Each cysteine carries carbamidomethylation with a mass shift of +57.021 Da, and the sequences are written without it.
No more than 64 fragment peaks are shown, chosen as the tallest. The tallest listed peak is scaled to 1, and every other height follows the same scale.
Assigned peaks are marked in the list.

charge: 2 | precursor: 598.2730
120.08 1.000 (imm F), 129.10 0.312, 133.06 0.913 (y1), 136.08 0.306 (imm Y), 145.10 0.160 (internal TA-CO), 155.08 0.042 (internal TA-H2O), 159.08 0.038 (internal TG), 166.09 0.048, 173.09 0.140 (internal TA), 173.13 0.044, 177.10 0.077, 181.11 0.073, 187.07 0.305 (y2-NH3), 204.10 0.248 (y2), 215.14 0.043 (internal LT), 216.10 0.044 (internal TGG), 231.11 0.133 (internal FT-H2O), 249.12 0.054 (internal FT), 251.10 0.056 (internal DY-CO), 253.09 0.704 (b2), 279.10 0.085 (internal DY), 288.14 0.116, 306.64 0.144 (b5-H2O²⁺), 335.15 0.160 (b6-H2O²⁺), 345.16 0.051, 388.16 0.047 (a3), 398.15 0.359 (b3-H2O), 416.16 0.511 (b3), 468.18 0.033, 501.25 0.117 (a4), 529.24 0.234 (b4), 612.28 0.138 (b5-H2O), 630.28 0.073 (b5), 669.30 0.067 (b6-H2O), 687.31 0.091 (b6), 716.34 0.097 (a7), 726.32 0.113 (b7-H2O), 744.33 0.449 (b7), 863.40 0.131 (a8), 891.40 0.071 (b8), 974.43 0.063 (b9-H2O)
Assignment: HDYLTGGFTAN
Probability correct: 0.99
Modified residues: none
Matched intensity: 90%
Backbone bonds with an ion: 9 of 10
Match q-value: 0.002
Observed mass: 1194.531 Da
Stretches of unproven order: H1-D2

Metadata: Sample: Medicago x varia. Digestion protocol: none (no protease).